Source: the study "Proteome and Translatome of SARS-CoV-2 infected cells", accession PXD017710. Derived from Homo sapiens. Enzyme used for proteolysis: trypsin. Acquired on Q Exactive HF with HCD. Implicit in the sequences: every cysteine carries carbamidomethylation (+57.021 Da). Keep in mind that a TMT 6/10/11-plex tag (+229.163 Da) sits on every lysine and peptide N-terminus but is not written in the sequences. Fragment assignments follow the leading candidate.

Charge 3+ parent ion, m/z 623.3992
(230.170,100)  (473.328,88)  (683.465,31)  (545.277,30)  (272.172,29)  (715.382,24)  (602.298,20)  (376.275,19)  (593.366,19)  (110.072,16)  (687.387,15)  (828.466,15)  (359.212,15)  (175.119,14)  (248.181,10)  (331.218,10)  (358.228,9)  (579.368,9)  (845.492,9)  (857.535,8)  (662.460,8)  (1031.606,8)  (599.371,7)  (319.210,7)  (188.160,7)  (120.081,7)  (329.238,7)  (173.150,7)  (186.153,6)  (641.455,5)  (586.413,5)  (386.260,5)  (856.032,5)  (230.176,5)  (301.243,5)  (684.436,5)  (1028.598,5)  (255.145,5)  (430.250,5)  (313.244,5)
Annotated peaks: 376.275 [y1 +K]; 473.328 [y2 +P]; 586.413 [y3 +L]; 683.465 [y4 +P]; 662.460 [y8++]; 359.212 [b1 +E]; 430.250 [b2 +A]; 545.277 [b3 +D]; 602.298 [b4 +G]; 715.382 [b5 +I]; 828.466 [b6 +L]; 593.366 [b7++ +K]; 331.218 [a1]; 687.387 [a5]; 641.455 [internal GILK]; 230.170 [cleaved tag]
Candidates:
1) EADGILKPLPK - confident
Mods: only the fixed ones
Calculated monoisotopic mass: 1867.1751 Da
Error: +0.3 ppm
Intensity explained: 67%
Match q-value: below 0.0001
Protein match: Alanine--tRNA ligase, cytoplasmic (AARS1, P49588)
Species: Homo sapiens
Precursor neutral mass: 1867.176 Da